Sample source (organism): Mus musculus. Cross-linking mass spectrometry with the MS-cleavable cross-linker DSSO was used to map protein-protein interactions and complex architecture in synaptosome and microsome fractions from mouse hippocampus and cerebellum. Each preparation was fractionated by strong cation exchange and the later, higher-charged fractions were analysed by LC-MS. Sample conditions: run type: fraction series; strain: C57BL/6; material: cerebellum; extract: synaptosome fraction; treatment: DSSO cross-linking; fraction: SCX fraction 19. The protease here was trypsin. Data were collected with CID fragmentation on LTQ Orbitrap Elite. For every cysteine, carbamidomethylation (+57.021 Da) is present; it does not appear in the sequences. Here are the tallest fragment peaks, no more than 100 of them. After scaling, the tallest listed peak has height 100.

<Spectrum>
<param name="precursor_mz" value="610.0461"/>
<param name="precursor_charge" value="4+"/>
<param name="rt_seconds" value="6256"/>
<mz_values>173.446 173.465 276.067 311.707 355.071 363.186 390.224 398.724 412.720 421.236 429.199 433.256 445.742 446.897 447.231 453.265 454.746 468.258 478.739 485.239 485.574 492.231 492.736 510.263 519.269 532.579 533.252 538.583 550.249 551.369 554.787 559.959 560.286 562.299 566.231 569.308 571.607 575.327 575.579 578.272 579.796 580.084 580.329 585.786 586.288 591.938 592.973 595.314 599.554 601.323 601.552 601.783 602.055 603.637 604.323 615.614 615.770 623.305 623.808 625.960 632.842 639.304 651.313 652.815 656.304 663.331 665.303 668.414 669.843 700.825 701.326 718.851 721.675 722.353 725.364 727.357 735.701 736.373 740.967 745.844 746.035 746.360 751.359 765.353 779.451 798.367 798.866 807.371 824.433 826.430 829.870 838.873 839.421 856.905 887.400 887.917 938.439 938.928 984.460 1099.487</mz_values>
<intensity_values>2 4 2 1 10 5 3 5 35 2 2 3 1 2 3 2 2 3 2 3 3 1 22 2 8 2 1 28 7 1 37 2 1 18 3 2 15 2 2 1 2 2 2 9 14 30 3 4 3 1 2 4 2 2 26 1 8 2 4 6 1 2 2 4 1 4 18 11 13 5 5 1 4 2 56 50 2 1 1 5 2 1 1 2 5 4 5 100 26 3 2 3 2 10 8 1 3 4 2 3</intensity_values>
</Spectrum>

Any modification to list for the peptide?
No modification to report.

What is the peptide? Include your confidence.
RYIEYVCDMVAEEPITPHSK
Assignment confidence: high

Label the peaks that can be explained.
468.258: y4
569.308: y5
779.451: y7
390.224: y7++
454.746: y8++
519.269: y9++
554.787: y10++
604.323: y11++
669.843: y12++
446.897: y12+++
727.357: y13++
485.239: y13+++
807.371: y14++
538.583: y14+++
856.905: y15++
571.607: y15+++
938.439: y16++
625.960: y16+++
433.256: b3
562.299: b4
725.364: b5
363.186: b5++
824.433: b6
412.720: b6++
984.460: b7
492.736: b7++
1099.487: b8
550.249: b8++
615.770: b9++
665.303: b10++
700.825: b11++
829.870: b13++
445.742: y8-H2O++
510.263: y9-H2O++
595.314: y11-H2O++
798.367: y14-H2O++
798.866: y14-NH3++
656.304: b10-H2O++
276.067: CD internal
429.199: VAEE internal
485.574: y13+++ 13C
701.326: b11++ 13C

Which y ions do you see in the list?
y4, y5, y7, y8, y9, y10, y11, y12, y13, y14, y15 and y16.

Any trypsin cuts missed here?
1 (after R1).

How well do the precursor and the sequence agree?
The mass error is +4.1 ppm, as the calculated m/z is 610.0436.

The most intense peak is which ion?
Ion y14++ is the peak at m/z 807.371: the last 14 residues (CDMVAEEPITPHSK), charge 2+.